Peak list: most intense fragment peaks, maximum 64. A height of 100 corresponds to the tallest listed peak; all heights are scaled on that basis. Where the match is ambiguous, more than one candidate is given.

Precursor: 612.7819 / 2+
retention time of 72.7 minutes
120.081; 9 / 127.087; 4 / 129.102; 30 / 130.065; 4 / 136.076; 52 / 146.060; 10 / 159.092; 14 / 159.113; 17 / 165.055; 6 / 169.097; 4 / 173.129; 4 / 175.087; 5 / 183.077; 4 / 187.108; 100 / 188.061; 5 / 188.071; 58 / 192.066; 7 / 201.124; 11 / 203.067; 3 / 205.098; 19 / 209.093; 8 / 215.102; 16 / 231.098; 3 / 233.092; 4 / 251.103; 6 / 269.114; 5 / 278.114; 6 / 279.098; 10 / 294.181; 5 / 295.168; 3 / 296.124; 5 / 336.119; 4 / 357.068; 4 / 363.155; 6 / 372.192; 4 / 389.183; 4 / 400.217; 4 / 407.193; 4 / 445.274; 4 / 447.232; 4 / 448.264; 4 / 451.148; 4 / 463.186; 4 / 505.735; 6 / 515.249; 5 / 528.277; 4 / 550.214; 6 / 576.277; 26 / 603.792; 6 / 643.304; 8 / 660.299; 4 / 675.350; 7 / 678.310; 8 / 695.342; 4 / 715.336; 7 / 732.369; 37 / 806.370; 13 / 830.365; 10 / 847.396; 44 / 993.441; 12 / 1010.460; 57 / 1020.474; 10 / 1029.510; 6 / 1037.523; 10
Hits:
#1 DVYDGVKDQW 0.99
Formula: C55H77N13O19
Calculated monoisotopic mass: 1223.5459 Da
Error: +2.8 ppm
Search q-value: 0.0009
Protein match: Kelch-like protein 3 (KLHL3, Q9UH77)
Protein's organism: Homo sapiens
Measured neutral mass: 1223.549 Da
Assigned peaks:
120.081; 9 ? / 127.087; 4 ? / 129.102; 30 ? / 130.065; 4 ? / 136.076; 52 imm Y / 146.060; 10 ? / 159.092; 14 imm W / 159.113; 17 ? / 165.055; 6 ? / 169.097; 4 ? / 173.129; 4 ? / 175.087; 5 ? / 183.077; 4 ? / 187.108; 100 a2 / 188.061; 5 ? / 188.071; 58 ? / 192.066; 7 ? / 201.124; 11 ? / 203.067; 3 ? / 205.098; 19 y1 / 209.093; 8 ? / 215.102; 16 b2 / 231.098; 3 ? / 233.092; 4 ? / 251.103; 6 int YD-CO / 269.114; 5 ? / 278.114; 6 ? / 279.098; 10 int YD / 294.181; 5 ? / 295.168; 3 ? / 296.124; 5 ? / 336.119; 4 int YDG / 357.068; 4 ? / 363.155; 6 ? / 372.192; 4 int KDQ / 389.183; 4 ? / 400.217; 4 int DGVK / 407.193; 4 ? / 445.274; 4 ? / 447.232; 4 ? / 448.264; 4 ? / 451.148; 4 ? / 463.186; 4 ? / 505.735; 6 y8²⁺ / 515.249; 5 ? / 528.277; 4 ? / 550.214; 6 b5 / 576.277; 26 y4 / 603.792; 6 ? / 643.304; 8 ? / 660.299; 4 ? / 675.350; 7 y5 / 678.310; 8 ? / 695.342; 4 ? / 715.336; 7 y6-NH3 / 732.369; 37 y6 / 806.370; 13 ? / 830.365; 10 y7-NH3 / 847.396; 44 y7 / 993.441; 12 y8-NH3 / 1010.460; 57 y8 / 1020.474; 10 b9 / 1029.510; 6 ? / 1037.523; 10 ?

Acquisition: This one is from Homo sapiens. Sample details: material: primary tumor tissue (large intestine); clinical group: colorectal adenocarcinoma; extract: HLA class I peptides (W6/32 immunoprecipitation). Peptides analyzed as is, no protease digest. The measurements were made on Orbitrap Ascend.